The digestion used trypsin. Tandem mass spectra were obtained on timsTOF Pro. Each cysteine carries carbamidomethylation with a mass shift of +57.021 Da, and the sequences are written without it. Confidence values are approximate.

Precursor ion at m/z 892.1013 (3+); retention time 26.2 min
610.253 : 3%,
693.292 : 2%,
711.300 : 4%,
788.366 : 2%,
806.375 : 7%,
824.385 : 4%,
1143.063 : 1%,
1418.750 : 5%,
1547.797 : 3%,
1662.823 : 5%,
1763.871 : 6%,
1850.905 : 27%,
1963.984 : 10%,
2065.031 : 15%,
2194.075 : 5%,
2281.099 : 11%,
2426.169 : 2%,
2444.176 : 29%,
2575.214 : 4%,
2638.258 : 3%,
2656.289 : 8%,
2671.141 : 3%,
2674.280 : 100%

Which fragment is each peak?
1418.750 -> y12; 1547.797 -> y13 +E; 1662.823 -> y14 +D; 1763.871 -> y15 +T; 1850.905 -> y16 +S; 1963.984 -> y17 +I; 2065.031 -> y18 +T; 2194.075 -> y19 +E; 2281.099 -> y20 +S; 2444.176 -> y21 +Y; 2575.214 -> y22 +M; 610.253 -> b5; 711.300 -> b6 +T; 824.385 -> b7 +I; 2426.169 -> y21-H2O; 693.292 -> b6-H2O; 806.375 -> b7-H2O; 2674.280 -> precursor

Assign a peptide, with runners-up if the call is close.
VMYSETISTDEPIEARPDSHIQR [confident]

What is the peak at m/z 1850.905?
The peak at m/z 1850.905 is assigned to y16, which represents the last 16 residues (STDEPIEARPDSHIQR), charge 1+.